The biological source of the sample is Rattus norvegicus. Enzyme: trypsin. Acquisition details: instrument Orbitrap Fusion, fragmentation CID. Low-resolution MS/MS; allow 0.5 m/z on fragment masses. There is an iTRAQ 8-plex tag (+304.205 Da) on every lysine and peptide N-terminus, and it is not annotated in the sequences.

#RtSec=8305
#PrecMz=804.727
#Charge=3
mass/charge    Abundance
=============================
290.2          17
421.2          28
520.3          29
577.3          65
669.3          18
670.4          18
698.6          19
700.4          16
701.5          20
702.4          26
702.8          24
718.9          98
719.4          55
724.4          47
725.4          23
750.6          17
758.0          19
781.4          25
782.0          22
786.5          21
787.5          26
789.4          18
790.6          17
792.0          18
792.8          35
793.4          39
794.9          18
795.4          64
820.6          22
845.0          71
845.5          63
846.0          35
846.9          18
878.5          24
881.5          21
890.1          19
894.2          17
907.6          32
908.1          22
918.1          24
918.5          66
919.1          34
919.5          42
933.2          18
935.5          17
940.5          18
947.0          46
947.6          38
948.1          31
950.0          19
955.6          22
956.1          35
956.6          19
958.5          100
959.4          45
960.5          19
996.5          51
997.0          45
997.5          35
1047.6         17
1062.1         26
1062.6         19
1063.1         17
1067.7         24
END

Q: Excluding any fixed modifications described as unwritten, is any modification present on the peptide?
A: No modification to report.

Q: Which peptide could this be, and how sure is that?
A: ISGTAFSVGSGSVYAFGVMDR
Estimated confidence: 0.99
Alternative assignments: none

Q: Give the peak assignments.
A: y2 = 290.2; y3 = 421.2; y4 = 520.3; y5 = 577.3; b13-H2O²⁺ = 718.9; y6 = 724.4; y6 iso1 = 725.4; y7 = 795.4; b15²⁺ = 845.0; b6 = 881.5; b16²⁺ = 918.5; y8-H2O = 940.5; b17²⁺ = 947.0; y8 = 958.5; y8 iso1 = 959.4; b18²⁺ = 996.5; b19²⁺ = 1062.1; b8 = 1067.7